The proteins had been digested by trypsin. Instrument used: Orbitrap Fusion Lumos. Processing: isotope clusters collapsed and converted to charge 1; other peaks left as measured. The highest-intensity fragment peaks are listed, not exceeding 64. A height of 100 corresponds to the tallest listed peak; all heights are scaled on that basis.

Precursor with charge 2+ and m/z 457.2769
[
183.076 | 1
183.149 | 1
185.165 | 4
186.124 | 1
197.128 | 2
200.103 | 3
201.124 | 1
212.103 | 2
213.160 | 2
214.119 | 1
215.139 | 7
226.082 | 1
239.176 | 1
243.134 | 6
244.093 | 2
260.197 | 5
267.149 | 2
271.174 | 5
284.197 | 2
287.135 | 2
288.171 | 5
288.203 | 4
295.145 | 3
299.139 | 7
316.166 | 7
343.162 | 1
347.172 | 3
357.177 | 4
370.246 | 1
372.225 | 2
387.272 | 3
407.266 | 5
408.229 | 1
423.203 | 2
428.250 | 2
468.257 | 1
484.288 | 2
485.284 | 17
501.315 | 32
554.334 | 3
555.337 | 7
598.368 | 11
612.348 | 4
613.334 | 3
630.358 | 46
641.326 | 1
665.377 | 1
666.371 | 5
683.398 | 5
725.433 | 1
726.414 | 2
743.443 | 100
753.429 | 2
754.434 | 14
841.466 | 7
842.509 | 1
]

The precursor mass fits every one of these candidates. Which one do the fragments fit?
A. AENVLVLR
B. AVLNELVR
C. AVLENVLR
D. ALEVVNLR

C, namely AVLENVLR.

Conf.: 99%
Peaks accounted for:
  288.20 y2
  387.27 y3
  501.32 y4
  630.36 y5
  743.44 y6
  372.23 y6^2
  842.51 y7
  284.20 b3
  271.17 y2-17
  370.25 y3-17
  484.29 y4-17
  612.35 y5-18
  613.33 y5-17
  725.43 y6-18
  726.41 y6-17
  185.17 int. VL-28
  186.12 int. NV-28
  213.16 int. VL
  214.12 int. NV
  215.14 int. LE-28
  226.08 int. EN-18
  243.13 int. LE
  244.09 int. EN
  343.16 int. ENV
  357.18 int. LEN